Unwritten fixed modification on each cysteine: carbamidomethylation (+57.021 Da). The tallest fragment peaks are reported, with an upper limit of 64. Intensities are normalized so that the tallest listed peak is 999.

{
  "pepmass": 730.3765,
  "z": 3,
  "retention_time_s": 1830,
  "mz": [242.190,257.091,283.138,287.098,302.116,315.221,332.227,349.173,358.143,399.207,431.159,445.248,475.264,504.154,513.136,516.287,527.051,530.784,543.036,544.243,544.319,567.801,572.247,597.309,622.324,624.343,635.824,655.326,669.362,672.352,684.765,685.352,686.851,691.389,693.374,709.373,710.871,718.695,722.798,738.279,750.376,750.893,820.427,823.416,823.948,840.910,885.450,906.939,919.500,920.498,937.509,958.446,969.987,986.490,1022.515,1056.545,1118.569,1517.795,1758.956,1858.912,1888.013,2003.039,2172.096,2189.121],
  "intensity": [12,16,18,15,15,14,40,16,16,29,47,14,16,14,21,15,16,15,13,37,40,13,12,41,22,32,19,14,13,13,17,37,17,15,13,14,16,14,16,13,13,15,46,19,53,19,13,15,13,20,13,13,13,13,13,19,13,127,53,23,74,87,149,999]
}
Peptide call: WDEIKPQVHHVEFPDGKK
ID confidence: firm, 99%
Elemental formula: C101H149N27O28
Monoisotopic mass: 2188.1065 Da
Precursor error: +0.5 ppm
Explained intensity: 68%
Protein: Adenosylhomocysteinase (ahcY, Q9ABH0)
Location: 349-366
Species: Caulobacter vibrioides
Measured neutral mass: 2188.108 Da
Labelled peaks:
ion	m/z
y3	332.227
y5	544.319
y6	691.389
y7	820.427
y8	919.500
y9	1056.545
y10^2	597.309
y12^2	710.871
y13	1517.795
y15	1758.956
y16	1888.013
y17	2003.039
b2	302.116
b3	431.159
b4	544.243
b5	672.352
b10^2	635.824
b11^2	685.352
b13^2	823.416
y13-NH3^2	750.893
prec	2189.121

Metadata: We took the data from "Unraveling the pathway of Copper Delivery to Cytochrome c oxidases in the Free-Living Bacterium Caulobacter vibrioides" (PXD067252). The origin of the sample is Caulobacter vibrioides NA1000. Conditions of this sample: strain: NA1000; material: whole cells. Protease: trypsin. Instrument for these spectra: timsTOF Pro.